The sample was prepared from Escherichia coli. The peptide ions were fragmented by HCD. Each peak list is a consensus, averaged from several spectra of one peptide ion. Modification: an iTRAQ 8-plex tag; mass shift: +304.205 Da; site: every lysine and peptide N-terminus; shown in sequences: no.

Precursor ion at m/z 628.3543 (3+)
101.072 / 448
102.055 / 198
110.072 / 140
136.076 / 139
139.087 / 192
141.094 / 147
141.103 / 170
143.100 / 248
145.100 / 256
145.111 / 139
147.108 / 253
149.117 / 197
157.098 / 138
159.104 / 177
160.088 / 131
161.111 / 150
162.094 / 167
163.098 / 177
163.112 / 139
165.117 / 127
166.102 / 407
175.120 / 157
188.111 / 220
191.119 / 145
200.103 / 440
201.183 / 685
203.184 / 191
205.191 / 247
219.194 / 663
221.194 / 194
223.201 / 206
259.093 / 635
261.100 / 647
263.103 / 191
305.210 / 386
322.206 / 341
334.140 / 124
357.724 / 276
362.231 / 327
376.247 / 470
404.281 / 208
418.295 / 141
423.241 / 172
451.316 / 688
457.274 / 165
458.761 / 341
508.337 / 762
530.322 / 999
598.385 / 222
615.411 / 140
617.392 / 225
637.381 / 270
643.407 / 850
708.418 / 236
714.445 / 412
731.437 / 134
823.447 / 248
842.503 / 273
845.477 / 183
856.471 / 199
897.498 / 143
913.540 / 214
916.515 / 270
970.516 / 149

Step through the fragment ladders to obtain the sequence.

In neutral form, the 3+ precursor at m/z 628.3543 has a mass of 1882.041 Da.

y ions: C-terminus first, starting mass water plus a proton (19.018):
y1 451.316: +432.298 = K(+304.21)
y2 508.337: +57.021 = G
y3 637.381: +129.044 = E
y4 708.418: +71.037 = A
y5 823.447: +115.029 = D
y6 970.516: +147.069 = F
End of the y ladder to MH+: 912.53 = a gap, not read here

Reading the b ions from the N-terminus, with a proton (1.007) as the start:
b1 362.231: +361.224 = G with the terminal +304.21
b3 530.322: +168.091 = maybe A + P; order not shown
b4 643.407: +113.085 = L/I
b5 714.445: +71.038 = A
b6 842.503: +128.058 = Q
b7 913.540: +71.037 = A

Putting the steps together: G[168.091 Da]LAQAFDAEGK. This is not a full sequence. Read L as L or I.

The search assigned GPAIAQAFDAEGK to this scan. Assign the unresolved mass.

Gap 168.091 -> PA (168.090)
The whole peptide comes to 1882.041 Da, against 1882.041 measured.

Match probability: 0.99
Peaks accounted for: 451.316 -> y1; 508.337 -> y2; 637.381 -> y3; 708.418 -> y4; 823.447 -> y5; 970.516 -> y6; 362.231 -> b1; 530.322 -> b3; 643.407 -> b4; 714.445 -> b5; 842.503 -> b6; 913.540 -> b7; 615.411 -> a4; 334.140 -> int. AFD; 101.072 -> imm Q; 102.055 -> imm E; 305.210 -> tag ion